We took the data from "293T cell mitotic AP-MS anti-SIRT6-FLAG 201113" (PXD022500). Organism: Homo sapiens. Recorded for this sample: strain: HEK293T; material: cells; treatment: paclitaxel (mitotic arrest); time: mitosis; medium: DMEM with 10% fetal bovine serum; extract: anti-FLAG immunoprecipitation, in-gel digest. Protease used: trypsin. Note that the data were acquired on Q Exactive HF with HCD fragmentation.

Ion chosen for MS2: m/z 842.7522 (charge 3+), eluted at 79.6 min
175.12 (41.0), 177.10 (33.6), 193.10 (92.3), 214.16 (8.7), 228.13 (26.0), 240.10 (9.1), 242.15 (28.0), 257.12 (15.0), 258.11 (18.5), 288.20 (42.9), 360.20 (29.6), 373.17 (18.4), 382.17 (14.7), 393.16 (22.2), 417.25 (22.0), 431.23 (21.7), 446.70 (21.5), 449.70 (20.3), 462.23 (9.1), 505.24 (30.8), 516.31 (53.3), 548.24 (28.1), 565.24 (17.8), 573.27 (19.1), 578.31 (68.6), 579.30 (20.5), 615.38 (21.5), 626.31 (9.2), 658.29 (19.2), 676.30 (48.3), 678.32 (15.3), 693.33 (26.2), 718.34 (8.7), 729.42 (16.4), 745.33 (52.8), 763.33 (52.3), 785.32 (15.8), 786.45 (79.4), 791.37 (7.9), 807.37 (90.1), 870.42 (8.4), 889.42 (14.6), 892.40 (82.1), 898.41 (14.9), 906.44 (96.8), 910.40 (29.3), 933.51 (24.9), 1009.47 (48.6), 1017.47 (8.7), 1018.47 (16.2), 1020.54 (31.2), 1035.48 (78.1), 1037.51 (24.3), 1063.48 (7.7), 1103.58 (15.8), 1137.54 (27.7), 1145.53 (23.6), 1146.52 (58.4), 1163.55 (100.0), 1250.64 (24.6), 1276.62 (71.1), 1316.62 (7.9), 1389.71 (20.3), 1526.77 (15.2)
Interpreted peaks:
- y10, 1163.55
- y8, 906.44
- y7, 807.37
- b7-H2O, 892.40
- y9, 1035.48
- y11, 1276.62
- y5, 578.31
- y10-NH3, 1146.52
- b6-H2O, 745.33
- b6, 763.33
- b8, 1009.47
- b5, 676.30
- y1, 175.12
- a1, 177.10
- y3, 360.20
- b7, 910.40
- b4, 548.24
- internal QI, 242.15
- b9, 1137.54
- y6, 693.33
- internal VQ, 228.13
- y10-H2O, 1145.53
- y4, 431.23
- y12, 1389.71
- b5-H2O, 658.29
- y10-H2O^2, 573.27
- internal QE, 258.11
- internal QQ, 257.12
- y8-NH3, 889.42
- internal QSFV, 462.23
- internal QE-H2O, 240.10
- y9-H2O, 1017.47
- internal QI-CO, 214.16
Candidates:
1) (cam)-FSQQQSFVQILQEVNDFAGQR (very low, 30%)
Precursor neutral mass: 2525.235 Da